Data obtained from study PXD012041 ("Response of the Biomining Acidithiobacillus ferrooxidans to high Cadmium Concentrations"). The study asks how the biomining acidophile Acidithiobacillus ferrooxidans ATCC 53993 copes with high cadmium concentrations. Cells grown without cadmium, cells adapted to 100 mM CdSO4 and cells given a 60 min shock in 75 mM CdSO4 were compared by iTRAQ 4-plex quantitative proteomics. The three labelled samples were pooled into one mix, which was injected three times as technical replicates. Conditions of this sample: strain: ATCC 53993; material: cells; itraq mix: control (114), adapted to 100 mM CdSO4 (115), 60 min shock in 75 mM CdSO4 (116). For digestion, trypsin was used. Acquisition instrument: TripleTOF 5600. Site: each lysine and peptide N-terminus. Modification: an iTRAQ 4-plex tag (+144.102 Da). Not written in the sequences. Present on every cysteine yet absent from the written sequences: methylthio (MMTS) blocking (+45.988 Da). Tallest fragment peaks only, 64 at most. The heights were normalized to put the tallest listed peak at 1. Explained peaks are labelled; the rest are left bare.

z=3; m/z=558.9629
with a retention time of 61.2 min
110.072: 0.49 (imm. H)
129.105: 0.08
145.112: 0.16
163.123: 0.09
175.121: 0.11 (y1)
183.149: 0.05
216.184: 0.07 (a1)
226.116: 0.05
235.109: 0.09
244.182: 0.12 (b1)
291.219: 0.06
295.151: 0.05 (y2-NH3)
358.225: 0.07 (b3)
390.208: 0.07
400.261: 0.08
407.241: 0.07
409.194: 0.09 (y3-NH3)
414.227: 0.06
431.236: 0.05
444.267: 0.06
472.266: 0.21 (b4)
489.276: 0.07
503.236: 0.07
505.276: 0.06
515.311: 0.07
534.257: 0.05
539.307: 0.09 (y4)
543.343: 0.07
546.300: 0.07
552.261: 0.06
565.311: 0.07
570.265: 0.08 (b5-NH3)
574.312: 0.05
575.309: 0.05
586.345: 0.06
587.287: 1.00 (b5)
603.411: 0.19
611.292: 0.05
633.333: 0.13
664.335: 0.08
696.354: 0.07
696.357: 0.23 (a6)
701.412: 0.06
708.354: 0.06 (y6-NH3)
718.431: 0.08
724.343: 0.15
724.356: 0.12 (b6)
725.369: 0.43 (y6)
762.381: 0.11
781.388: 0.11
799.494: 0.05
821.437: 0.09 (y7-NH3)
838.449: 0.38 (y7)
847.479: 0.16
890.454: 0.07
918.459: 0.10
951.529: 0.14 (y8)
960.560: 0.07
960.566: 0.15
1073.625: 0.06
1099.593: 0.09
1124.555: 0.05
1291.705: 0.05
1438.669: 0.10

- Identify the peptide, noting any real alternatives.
  VGGNDHLLGELNHR
Estimated confidence: very strong
Not ruled out: nothing close